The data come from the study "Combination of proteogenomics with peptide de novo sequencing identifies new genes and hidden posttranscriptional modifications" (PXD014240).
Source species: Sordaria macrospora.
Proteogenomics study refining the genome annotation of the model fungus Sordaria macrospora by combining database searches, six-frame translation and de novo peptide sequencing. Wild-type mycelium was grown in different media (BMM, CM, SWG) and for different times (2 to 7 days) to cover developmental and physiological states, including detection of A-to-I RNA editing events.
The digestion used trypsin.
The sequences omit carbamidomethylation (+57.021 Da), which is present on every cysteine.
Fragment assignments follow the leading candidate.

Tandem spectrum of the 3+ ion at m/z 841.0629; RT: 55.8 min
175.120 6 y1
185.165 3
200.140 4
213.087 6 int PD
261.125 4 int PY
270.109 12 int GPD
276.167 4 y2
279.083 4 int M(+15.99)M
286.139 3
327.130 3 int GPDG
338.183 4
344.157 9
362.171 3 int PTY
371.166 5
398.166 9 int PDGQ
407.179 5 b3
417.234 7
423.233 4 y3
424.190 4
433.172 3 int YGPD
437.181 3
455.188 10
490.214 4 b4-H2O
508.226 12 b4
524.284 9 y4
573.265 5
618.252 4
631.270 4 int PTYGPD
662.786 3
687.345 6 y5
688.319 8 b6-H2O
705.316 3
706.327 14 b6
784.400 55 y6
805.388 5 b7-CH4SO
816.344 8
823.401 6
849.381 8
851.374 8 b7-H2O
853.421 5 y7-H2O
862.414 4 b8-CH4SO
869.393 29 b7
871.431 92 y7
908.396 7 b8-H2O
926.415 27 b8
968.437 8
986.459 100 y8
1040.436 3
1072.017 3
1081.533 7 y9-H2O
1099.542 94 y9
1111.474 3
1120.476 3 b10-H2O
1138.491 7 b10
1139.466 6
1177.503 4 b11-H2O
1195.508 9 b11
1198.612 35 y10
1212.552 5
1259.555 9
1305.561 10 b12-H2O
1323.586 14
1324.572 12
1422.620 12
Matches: {"KM(+15.99)MTPTYGPDGQVLDSPYTFTR": 0.55, "KMM(+15.99)TPTYGPDGQVLDSPYTFTR": 0.45}
The site of the modification is ambiguous.
From protein: Glycoside hydrolase family 125 protein (SMACR_07631, A0A8S8ZT88)
Protein's organism: Sordaria macrospora
Neutral mass: 2520.167 Da